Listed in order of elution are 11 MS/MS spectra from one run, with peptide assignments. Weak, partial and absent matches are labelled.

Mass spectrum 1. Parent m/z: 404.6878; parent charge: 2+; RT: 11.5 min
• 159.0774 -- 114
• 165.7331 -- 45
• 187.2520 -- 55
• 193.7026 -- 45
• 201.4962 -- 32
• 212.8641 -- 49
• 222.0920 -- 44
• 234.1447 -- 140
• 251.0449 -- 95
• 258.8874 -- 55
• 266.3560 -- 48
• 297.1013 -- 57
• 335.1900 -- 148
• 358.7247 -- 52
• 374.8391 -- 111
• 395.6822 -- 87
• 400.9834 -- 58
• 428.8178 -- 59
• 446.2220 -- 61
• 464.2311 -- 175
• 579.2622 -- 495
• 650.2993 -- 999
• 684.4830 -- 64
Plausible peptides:
1. GTADETSK, 99%
Bonds covered: 5 of 7
Residues whose order the peaks leave open: G1-T2, S7-K8
Annotation:
- 159.0774: b2
- 234.1447: y2
- 335.1900: y3
- 395.6822: parent-H2O²⁺
- 446.2220: y4-H2O
- 464.2311: y4
- 579.2622: y5
- 650.2993: y6

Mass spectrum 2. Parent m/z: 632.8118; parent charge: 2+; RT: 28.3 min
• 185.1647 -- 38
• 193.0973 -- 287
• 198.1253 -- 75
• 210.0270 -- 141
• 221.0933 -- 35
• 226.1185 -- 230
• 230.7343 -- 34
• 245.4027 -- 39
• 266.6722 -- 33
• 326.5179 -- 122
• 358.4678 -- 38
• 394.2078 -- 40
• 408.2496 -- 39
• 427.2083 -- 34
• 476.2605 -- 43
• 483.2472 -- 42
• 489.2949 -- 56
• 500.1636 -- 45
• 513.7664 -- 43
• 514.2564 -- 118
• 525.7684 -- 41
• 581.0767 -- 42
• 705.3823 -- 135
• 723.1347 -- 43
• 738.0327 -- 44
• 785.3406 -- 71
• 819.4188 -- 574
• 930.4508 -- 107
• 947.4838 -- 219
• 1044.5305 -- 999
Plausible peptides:
1. GYPQNSETGALK, 90%
Bonds covered: 5 of 11
Termini: one end was not made by the enzyme
Residues whose order the peaks leave open: G1-Y2, S6-E7, T8-K12
Annotation:
- 193.0973: a2
- 198.1253: int(PQ-CO)
- 221.0933: b2
- 226.1185: int(PQ)
- 489.2949: y5
- 513.7664: y10-H2O²⁺
- 514.2564: y10-NH3²⁺
- 705.3823: y7
- 819.4188: y8
- 930.4508: y9-NH3
- 947.4838: y9
- 1044.5305: y10

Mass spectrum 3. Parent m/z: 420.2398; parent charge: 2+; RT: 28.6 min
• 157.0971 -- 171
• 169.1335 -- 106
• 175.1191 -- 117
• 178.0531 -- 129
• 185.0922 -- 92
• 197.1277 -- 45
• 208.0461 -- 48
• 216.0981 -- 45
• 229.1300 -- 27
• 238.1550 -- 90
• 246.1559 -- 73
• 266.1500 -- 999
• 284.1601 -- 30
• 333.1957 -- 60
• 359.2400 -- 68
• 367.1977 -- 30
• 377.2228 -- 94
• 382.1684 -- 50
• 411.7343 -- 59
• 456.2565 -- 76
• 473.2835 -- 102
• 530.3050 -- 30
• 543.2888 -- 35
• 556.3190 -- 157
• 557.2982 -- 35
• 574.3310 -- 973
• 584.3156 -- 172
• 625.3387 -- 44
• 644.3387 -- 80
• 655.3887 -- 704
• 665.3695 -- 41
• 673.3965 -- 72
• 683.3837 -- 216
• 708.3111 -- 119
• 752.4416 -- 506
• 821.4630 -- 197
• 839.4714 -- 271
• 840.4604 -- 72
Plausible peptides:
1. SPVT[Dehydrated]NIAR, 70%
2. another sequence or form, 30%
Annotation:
- 157.0971: a2
- 169.1335: int(PV-CO)
- 175.1191: y1
- 185.0922: b2
- 197.1277: int(PV)
- 229.1300: y2-NH3
- 246.1559: y2
- 266.1500: b3-H2O
- 284.1601: b3
- 359.2400: y3
- 367.1977: b4
- 456.2565: y4-NH3
- 473.2835: y4
- 556.3190: y5
- 655.3887: y6
- 752.4416: y7
- 839.4714: parent

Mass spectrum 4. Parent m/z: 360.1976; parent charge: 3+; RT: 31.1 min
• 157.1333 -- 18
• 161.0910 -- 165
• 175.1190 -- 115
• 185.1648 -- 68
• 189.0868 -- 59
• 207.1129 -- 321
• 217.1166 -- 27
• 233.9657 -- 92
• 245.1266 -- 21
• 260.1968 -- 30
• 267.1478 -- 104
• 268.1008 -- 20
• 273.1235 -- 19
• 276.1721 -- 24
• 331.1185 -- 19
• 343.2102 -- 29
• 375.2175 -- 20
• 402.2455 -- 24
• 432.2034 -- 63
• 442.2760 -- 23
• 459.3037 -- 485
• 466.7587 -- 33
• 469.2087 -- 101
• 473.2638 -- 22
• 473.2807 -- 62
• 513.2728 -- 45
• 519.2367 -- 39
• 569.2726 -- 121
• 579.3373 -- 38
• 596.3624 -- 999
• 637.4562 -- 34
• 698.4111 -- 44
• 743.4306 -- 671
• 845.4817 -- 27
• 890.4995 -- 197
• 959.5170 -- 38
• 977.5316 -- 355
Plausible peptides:
1. TSFFHVK[Carbamidomethyl]R, 75%
2. another sequence or form, 25%
Annotation:
- 161.0910: a2
- 175.1190: y1
- 189.0868: b2
- 343.2102: y2-NH3
- 432.2034: int(FFH)
- 442.2760: y3-NH3
- 459.3037: y3
- 519.2367: int(SFFH)
- 579.3373: y4-NH3
- 596.3624: y4
- 743.4306: y5
- 890.4995: y6
- 959.5170: y7-H2O
- 977.5316: y7

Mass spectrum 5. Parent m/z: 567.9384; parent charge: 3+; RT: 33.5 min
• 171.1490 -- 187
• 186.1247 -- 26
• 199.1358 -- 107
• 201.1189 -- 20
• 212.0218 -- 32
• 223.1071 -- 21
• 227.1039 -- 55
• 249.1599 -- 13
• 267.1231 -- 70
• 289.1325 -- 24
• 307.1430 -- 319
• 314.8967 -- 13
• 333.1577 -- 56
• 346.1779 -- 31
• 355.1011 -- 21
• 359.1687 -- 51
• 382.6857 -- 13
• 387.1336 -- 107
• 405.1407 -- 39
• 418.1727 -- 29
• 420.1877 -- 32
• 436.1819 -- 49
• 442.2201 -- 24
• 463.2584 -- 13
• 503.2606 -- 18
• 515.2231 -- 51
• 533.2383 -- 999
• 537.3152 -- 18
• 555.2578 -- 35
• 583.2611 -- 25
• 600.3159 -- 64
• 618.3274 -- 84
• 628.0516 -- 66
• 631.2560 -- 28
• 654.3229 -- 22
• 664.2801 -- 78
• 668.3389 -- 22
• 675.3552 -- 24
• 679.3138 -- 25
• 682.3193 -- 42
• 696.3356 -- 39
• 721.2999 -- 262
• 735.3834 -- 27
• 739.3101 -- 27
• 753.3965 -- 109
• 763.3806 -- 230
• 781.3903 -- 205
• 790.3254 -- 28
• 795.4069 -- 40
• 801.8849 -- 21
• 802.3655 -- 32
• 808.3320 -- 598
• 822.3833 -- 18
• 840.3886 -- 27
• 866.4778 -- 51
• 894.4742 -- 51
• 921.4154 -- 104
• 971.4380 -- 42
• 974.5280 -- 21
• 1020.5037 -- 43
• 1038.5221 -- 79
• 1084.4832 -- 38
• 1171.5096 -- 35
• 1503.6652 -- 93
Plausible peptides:
1. VVM[Oxidation]K[Carbamidomethyl]SYLSGMPEC[Carbamidomethyl]K, 70%
2. [Carbamidomethyl]-VVM[Oxidation]KSYLSGMPEC[Carbamidomethyl]K, 5%
3. another sequence or form, 25%
These differ only in where the modification sits.
Annotation, assuming the first:
- 171.1490: a2
- 227.1039: int(PE)
- 267.1231: y4²⁺
- 289.1325: y2-H2O
- 307.1430: y2
- 333.1577: int(M[Oxidation]K[Carbamidomethyl])
- 346.1779: b3
- 382.6857: b6-NH3²⁺
- 387.1336: int(PEC[Carbamidomethyl])
- 418.1727: y3-H2O
- 420.1877: int(M[Oxidation]K[Carbamidomethyl]S)
- 436.1819: y3
- 515.2231: y4-H2O
- 533.2383: y4
- 600.3159: b5-H2O
- 618.3274: b5
- 664.2801: y5
- 721.2999: y6
- 753.3965: a6
- 763.3806: b6-H2O
- 781.3903: b6
- 790.3254: y7-H2O
- 808.3320: y7
- 866.4778: a7
- 894.4742: b7
- 921.4154: y8
- 974.5280: b9-CH4SO
- 1038.5221: b9
- 1084.4832: y9
- 1171.5096: y10
- 1503.6652: y12

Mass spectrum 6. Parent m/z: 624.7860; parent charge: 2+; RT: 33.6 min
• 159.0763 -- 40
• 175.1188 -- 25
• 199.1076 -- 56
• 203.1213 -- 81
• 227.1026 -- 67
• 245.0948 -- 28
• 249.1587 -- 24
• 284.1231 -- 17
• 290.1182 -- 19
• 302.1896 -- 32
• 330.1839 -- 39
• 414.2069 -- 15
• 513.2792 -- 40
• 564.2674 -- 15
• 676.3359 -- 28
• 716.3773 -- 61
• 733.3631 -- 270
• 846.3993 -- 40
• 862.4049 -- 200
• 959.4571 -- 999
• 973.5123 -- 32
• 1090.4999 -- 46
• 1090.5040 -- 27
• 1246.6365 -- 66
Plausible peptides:
1. SAMPEGYVQE[Dehydrated]R, 85%
2. another sequence or form, 15%
Bonds covered: 8 of 10
Residues whose order the peaks leave open: S1-A2, Q9-E10
Annotation:
- 159.0763: b2
- 175.1188: y1
- 199.1076: int(PE-CO)
- 227.1026: int(PE)
- 284.1231: int(PEG)
- 290.1182: b3
- 414.2069: y3
- 513.2792: y4
- 676.3359: y5
- 733.3631: y6
- 862.4049: y7
- 959.4571: y8
- 1090.4999: y9

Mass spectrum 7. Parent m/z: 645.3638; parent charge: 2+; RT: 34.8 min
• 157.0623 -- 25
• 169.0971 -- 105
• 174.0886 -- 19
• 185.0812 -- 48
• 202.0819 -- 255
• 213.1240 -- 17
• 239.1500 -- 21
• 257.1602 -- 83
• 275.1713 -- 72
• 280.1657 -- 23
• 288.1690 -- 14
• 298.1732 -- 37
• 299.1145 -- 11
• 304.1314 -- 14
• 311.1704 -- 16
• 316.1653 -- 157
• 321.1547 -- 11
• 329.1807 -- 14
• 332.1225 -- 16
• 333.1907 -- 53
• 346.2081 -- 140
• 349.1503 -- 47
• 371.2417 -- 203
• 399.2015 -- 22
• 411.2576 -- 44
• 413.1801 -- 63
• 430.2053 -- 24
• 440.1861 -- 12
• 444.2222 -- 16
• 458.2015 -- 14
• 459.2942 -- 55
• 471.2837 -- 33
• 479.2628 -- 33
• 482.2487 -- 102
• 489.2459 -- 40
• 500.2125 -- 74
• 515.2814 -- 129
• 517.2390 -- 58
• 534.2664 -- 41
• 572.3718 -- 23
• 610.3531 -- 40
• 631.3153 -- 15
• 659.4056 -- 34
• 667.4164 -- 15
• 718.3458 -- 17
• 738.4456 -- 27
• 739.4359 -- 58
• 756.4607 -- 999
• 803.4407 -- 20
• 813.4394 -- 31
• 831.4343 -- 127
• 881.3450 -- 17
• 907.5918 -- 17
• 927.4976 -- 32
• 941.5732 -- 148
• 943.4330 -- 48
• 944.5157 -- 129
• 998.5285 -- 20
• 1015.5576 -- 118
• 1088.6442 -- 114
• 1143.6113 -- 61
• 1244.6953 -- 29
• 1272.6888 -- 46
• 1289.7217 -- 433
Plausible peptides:
1. SNFK[Carbamidomethyl]PSLLAQK, 90%
Bonds covered: 9 of 10
Residues whose order the peaks leave open: S1-N2
Annotation:
- 174.0886: a2
- 202.0819: b2
- 257.1602: y2-H2O
- 275.1713: y2
- 280.1657: int(PSL-H2O)
- 298.1732: int(PSL)
- 316.1653: b5²⁺
- 321.1547: a3
- 329.1807: y3-NH3
- 332.1225: b3-NH3
- 333.1907: int(FK[Carbamidomethyl])
- 346.2081: y3
- 349.1503: b3
- 411.2576: int(PSLL)
- 459.2942: y4
- 471.2837: y8²⁺
- 517.2390: b4-NH3
- 534.2664: b4
- 572.3718: y5
- 610.3531: int(PSLLAQ)
- 631.3153: b5
- 659.4056: y6
- 718.3458: b6
- 738.4456: y7-H2O
- 739.4359: y7-NH3
- 756.4607: y7
- 803.4407: a7
- 831.4343: b7
- 927.4976: b8-NH3
- 941.5732: y8
- 944.5157: b8
- 998.5285: b9-NH3
- 1015.5576: b9
- 1088.6442: y9
- 1143.6113: b10
- 1289.7217: parent

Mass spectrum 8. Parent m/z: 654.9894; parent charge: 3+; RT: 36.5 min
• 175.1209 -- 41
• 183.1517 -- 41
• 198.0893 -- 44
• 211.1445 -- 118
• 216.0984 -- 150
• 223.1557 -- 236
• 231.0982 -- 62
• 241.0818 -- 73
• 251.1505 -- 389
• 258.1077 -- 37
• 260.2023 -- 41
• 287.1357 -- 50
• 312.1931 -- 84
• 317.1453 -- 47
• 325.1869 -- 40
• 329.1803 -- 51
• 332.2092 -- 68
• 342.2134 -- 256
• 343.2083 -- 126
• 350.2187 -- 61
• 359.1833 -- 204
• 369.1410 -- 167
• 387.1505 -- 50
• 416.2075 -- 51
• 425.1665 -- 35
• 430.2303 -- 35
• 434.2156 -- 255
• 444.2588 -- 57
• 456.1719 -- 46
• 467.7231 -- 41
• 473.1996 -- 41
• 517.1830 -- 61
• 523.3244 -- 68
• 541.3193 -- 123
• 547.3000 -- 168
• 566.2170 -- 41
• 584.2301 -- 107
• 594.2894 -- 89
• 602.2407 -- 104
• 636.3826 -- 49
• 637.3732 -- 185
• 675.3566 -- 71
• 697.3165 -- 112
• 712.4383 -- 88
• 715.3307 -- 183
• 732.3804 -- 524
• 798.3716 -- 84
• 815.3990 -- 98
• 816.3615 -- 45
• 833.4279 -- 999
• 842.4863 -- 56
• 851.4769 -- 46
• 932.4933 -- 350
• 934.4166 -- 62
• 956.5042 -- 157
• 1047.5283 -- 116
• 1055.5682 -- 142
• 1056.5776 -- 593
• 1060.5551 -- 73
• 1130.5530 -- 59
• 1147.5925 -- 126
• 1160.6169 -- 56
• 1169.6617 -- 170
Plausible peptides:
1. EEQSQITSQVTGQIGW[Oxidation]R, 75%
2. another sequence or form, 25%
Annotation:
- 175.1209: y1
- 198.0893: int(QS-H2O)
- 216.0984: int(QS)
- 231.0982: a2
- 241.0818: b2-H2O
- 258.1077: int(EQ)
- 287.1357: int(TGQ)
- 317.1453: int(TSQ)
- 329.1803: int(SQI)
- 359.1833: y2-H2O
- 369.1410: b3-H2O
- 387.1505: b3
- 416.2075: y3-H2O
- 430.2303: int(SQIT)
- 434.2156: y3
- 456.1719: b4-H2O
- 473.1996: int(EQSQ)
- 547.3000: y4
- 584.2301: b5-H2O
- 602.2407: b5
- 675.3566: y5
- 697.3165: b6-H2O
- 715.3307: b6
- 732.3804: y6
- 798.3716: b7-H2O
- 816.3615: b7
- 833.4279: y7
- 932.4933: y8
- 1060.5551: y9
- 1130.5530: b10
- 1147.5925: y10

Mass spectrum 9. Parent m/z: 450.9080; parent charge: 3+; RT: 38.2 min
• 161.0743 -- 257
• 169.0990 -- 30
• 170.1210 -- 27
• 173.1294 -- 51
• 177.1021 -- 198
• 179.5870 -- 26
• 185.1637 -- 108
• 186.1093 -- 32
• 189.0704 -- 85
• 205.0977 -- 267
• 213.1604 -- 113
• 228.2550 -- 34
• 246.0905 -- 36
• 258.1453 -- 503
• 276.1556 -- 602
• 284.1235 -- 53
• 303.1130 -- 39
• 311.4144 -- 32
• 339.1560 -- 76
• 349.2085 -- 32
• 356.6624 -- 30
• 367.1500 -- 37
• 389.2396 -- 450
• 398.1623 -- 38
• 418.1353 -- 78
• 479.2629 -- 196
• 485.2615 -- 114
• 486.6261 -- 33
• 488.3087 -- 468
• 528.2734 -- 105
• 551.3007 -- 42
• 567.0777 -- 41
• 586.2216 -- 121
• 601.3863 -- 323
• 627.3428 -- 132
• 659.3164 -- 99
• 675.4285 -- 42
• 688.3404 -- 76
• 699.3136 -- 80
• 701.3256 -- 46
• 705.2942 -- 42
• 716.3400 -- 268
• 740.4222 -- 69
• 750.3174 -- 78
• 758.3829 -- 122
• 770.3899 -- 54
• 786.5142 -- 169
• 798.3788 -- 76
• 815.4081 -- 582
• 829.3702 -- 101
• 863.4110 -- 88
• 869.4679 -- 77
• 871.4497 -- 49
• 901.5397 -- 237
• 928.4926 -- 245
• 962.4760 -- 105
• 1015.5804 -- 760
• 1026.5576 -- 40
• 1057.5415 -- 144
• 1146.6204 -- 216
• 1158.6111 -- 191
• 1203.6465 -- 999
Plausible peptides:
1. FGMNDK[Carbamidomethyl]IVIEK, 75%
2. another sequence or form, 25%
Annotation:
- 161.0743: int(GM-CO)
- 177.1021: a2
- 185.1637: int(IV-CO)
- 189.0704: int(GM)
- 205.0977: b2
- 213.1604: int(IV)
- 246.0905: int(MN)
- 258.1453: y2-H2O
- 276.1556: y2
- 303.1130: int(GMN)
- 367.1500: b6-NH3²⁺
- 389.2396: y3
- 488.3087: y4
- 601.3863: y5
- 750.3174: b6
- 786.5142: y6
- 863.4110: b7
- 901.5397: y7
- 962.4760: b8
- 1015.5804: y8
- 1057.5415: b9-H2O
- 1146.6204: y9
- 1203.6465: y10

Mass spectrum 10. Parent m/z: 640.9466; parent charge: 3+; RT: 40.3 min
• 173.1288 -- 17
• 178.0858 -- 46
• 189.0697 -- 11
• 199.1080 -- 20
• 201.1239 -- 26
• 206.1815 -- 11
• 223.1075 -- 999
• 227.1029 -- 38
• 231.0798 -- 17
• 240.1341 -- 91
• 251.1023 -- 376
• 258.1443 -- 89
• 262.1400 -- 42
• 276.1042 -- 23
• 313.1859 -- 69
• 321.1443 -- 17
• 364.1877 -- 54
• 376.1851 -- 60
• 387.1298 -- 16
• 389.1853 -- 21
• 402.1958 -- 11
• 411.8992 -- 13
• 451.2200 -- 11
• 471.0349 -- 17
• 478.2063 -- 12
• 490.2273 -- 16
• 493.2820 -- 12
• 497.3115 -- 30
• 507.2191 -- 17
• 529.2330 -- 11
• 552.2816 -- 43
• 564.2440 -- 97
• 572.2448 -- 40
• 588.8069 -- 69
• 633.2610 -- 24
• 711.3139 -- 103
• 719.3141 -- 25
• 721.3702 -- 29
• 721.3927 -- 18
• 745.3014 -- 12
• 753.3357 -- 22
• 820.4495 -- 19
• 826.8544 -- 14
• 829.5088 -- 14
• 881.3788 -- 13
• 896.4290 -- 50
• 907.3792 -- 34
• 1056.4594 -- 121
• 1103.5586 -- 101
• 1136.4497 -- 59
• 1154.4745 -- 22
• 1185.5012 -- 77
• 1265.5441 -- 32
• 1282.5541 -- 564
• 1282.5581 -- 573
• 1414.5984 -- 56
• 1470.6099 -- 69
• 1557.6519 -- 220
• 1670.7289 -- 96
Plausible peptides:
1. SYLSGMPEC[Carbamidomethyl]K[Carbamidomethyl]FGMNDK, 90%
Bonds covered: 12 of 15
Residues whose order the peaks leave open: S1-Y2, G5-M6, D15-K16
Annotation:
- 173.1288: int(LS-CO)
- 189.0697: int(GM)
- 199.1080: int(PE-CO)
- 201.1239: int(LS)
- 223.1075: a2
- 227.1029: int(PE)
- 240.1341: int(LSG-H2O)
- 251.1023: b2
- 258.1443: int(LSG)
- 262.1400: y2
- 364.1877: b3
- 376.1851: y3
- 387.1298: int(PEC[Carbamidomethyl])
- 389.1853: int(LSGM)
- 451.2200: b4
- 490.2273: b5-H2O
- 507.2191: y4
- 564.2440: y5
- 633.2610: y10-NH3²⁺
- 711.3139: y6
- 719.3141: int(PEC[Carbamidomethyl]K[Carbamidomethyl]F)
- 826.8544: y14-H2O²⁺
- 896.4290: y7
- 1056.4594: y8
- 1185.5012: y9
- 1265.5441: y10-NH3
- 1282.5541: y10
- 1414.5984: b12
- 1470.6099: y12
- 1557.6519: y13
- 1670.7289: y14

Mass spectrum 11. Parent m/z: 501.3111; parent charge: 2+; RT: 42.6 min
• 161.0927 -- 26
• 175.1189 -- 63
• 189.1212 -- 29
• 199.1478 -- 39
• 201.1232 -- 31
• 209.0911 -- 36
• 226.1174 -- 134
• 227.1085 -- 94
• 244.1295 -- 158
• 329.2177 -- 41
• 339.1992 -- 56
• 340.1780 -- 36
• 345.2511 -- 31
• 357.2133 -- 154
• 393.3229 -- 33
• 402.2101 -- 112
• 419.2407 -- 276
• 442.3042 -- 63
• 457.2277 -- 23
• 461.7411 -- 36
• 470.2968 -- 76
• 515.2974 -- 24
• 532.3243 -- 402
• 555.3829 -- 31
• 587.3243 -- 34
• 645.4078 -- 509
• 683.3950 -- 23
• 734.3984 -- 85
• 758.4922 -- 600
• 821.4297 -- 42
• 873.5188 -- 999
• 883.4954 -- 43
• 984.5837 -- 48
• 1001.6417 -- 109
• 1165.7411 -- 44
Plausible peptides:
1. KDIILPFR, 99%
Bonds covered: 6 of 7
Termini: one end was not made by the enzyme
Residues whose order the peaks leave open: P6-F7
Annotation:
- 175.1189: y1
- 226.1174: b2-H2O
- 244.1295: b2
- 329.2177: a3
- 339.1992: b3-H2O
- 357.2133: b3
- 402.2101: y3-NH3
- 419.2407: y3
- 442.3042: a4
- 470.2968: b4
- 515.2974: y4-NH3
- 532.3243: y4
- 645.4078: y5
- 758.4922: y6
- 873.5188: y7

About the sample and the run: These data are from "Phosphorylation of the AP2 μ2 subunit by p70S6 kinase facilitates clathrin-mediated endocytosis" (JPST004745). Sample species: Rattus rattus. Protein digestion was performed with trypsin. Instrument for these spectra: LTQ Orbitrap Elite.